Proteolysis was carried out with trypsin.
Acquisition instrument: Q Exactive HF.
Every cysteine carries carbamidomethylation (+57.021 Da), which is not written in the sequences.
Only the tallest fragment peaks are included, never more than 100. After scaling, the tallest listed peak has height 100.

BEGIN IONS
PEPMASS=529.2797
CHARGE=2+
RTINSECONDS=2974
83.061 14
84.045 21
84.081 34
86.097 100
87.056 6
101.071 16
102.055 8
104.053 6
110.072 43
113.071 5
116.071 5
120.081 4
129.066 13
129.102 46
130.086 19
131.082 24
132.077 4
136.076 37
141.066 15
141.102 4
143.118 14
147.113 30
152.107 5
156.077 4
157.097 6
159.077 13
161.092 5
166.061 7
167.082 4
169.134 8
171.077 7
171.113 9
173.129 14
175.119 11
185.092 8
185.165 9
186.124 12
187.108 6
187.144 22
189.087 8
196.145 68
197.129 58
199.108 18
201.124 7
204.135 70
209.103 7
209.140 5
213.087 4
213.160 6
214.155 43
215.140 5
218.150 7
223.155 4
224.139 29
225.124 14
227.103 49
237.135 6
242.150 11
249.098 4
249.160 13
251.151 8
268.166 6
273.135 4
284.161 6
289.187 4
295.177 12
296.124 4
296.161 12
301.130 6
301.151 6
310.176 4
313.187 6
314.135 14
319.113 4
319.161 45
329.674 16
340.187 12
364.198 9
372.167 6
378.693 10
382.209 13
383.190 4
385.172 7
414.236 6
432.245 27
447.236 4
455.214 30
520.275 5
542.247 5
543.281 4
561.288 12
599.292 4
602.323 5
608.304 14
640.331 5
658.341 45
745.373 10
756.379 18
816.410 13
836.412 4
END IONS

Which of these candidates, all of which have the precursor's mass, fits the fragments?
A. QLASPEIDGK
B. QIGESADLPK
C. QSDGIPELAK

Pick A, QLASPEIDGK. b and y ion matches: 11 for A, 3 for B and 2 for C.

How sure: 99%
Fragment annotation:
- y1, 147.113
- y2, 204.135
- y3, 319.161
- y4, 432.245
- y5, 561.288
- y6, 658.341
- y6^2, 329.674
- y7, 745.373
- y8, 816.410
- b2, 242.150
- b3, 313.187
- y1-H2O, 129.102
- y1-NH3, 130.086
- y2-H2O, 186.124
- y2-NH3, 187.108
- y3-H2O, 301.151
- y4-H2O, 414.236
- y5-H2O, 543.281
- y6-H2O, 640.331
- b2-H2O, 224.139
- b2-NH3, 225.124
- b3-H2O, 295.177
- b3-NH3, 296.161
- b4-H2O, 382.209
- b4-NH3, 383.190
- b6-H2O, 608.304
- b8-H2O, 836.412
- a1, 101.071
- a2, 214.155
- p-H2O^2, 520.275
- AS-CO internal, 131.082
- AS-H2O internal, 141.066
- SP-CO internal, 157.097
- AS internal, 159.077
- SP-H2O internal, 167.082
- SP internal, 185.092
- PE-CO internal, 199.108
- PE internal, 227.103
- SPE-H2O internal, 296.124
- SPE internal, 314.135
- PEI internal, 340.187
- ASPE internal, 385.172
- PEID internal, 455.214
- Imm-E-H2O, 84.045
- Imm-K-NH3, 84.081
- Imm-L/I, 86.097
- Imm-E, 102.055